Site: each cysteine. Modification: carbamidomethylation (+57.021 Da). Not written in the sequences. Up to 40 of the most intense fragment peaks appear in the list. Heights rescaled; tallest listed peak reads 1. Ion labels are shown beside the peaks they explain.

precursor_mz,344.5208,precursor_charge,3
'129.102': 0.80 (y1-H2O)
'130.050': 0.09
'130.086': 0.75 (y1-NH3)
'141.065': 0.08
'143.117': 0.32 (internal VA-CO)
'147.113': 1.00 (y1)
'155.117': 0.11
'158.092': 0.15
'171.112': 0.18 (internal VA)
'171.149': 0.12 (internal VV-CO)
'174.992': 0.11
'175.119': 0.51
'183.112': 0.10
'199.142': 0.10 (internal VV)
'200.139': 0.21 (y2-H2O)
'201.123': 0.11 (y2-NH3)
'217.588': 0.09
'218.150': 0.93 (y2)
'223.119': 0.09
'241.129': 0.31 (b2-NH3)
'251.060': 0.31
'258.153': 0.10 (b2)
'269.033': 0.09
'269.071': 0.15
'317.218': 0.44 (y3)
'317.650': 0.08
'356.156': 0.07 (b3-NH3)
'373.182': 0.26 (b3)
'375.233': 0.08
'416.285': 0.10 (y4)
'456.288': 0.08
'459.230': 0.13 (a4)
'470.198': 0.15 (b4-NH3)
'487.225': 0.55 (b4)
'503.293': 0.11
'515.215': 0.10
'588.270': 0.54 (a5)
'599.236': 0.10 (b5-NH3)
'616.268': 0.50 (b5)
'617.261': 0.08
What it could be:
- TRDNEVVAK: firm
Elemental formula: C42H74N14O16
Precursor error: -0.1 ppm
Matched intensity: 76%
Organism: Proteus mirabilis
Measured neutral mass: 1030.541 Da
Stretches of unproven order: T1-R2

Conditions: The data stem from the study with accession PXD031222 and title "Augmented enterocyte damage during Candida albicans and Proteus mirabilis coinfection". The study covers Candida albicans and Proteus mirabilis HI4320. Sample details: strain: HI4320; medium: KBM cell culture medium; treatment: none (unconditioned medium); time: 5 h. The digest was prepared with trypsin. What were the spectra measured on? Q Exactive HF.